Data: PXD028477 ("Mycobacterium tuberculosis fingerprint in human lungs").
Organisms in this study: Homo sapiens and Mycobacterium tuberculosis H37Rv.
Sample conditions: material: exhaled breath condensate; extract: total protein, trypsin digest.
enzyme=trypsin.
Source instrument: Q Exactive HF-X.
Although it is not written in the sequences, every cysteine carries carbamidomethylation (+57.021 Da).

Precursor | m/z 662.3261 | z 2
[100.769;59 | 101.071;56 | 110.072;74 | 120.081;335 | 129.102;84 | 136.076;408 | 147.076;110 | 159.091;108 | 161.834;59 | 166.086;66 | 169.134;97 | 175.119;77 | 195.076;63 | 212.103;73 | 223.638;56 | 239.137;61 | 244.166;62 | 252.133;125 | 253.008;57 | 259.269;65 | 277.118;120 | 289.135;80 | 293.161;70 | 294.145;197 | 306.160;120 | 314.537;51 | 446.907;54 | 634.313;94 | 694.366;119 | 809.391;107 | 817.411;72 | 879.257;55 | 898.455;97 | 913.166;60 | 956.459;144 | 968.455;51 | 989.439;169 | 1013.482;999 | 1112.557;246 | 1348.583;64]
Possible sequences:
1. NPVGFDRPQFF (good)
2. NPVGFDRPFQF (speculative)
The peaks leave doubt about the order of one residue pair.
Modified residues: none | Theoretical neutral mass: 1322.6408 Da | Precursor error: -2.4 ppm | Backbone bonds with an ion: 6 of 10 | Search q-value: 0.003 | Protein: Possible beta-1,3-glucanase (Rv0315, O07242) | Location: 86-96 | Taxon: Mycobacterium tuberculosis | Observed mass: 1322.638 Da | Cleavage: one end was not made by the enzyme | Residues the ladder does not order: N1-P2, R7-F10
Ion assignments, taking the likeliest candidate: 166.086 y1; 694.366 y5; 809.391 y6; 956.459 y7; 1013.482 y8; 1112.557 y9; 212.103 b2; 195.076 b2-NH3; 293.161 b3-H2O; 294.145 b3-NH3; 101.071 immonium Q; 120.081 immonium F